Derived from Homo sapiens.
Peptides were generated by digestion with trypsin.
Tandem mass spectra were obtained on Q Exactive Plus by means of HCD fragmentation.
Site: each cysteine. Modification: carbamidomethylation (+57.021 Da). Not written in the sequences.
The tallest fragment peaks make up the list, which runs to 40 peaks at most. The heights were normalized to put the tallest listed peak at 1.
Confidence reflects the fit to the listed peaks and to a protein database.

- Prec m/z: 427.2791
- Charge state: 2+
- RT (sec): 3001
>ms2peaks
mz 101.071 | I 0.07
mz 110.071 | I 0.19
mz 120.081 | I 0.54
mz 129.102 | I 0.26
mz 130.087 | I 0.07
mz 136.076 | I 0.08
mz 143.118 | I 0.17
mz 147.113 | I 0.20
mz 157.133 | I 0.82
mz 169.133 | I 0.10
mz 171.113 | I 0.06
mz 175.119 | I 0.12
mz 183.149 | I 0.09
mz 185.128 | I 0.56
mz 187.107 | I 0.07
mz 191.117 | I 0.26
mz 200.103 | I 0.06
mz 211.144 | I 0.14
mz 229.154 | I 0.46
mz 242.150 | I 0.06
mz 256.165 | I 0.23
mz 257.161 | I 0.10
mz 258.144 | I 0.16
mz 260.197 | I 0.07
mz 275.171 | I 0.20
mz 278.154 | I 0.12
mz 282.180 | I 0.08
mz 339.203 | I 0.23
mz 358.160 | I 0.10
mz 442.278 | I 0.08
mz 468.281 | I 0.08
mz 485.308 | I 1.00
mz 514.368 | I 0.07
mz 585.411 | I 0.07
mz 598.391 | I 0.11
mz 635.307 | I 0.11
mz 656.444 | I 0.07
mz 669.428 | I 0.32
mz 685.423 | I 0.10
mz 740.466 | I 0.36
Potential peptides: {"LAAIPLQK": "firm, 99%"}
Matched intensity: 64% | Taxon: Homo sapiens | Residues the ladder does not order: P5-L6
Marked peaks: 485.308 = y4 | 157.133 = a2 | 185.128 = b2 | 740.466 = y7 | 669.428 = y6 | 129.102 = y1-H2O | 256.165 = b3 | 339.203 = int PLQ | 147.113 = y1 | 275.171 = y2 | 258.144 = y2-NH3 | 211.144 = int IP | 598.391 = y5 | 257.161 = y2-H2O | 183.149 = int IP-CO | 468.281 = y4-NH3 | 282.180 = int AIP | 130.087 = y1-NH3 | 101.071 = immonium Q | 242.150 = int LQ
Probably co-isolated: AGAAAILIR (2+, m/z 428.27): 175.119 = y1 | 200.103 = b3 | 514.368 = y4 | 585.411 = y5 | 656.444 = y6